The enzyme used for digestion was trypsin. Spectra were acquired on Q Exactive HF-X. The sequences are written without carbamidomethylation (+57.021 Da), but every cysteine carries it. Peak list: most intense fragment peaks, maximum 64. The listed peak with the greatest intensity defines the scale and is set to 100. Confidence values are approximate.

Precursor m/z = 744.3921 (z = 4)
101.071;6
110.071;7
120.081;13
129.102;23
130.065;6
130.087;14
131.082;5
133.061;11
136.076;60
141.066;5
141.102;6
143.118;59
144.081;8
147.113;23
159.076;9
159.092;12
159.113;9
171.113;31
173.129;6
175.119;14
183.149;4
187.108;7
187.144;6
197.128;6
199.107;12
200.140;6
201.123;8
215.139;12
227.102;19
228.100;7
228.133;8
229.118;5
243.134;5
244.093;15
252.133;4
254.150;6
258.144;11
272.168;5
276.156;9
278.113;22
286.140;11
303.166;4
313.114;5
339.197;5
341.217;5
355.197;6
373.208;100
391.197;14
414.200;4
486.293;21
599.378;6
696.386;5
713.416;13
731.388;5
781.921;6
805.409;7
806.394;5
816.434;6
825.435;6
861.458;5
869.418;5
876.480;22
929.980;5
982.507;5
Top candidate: no peptide assigned
Neutral mass: 2973.539 Da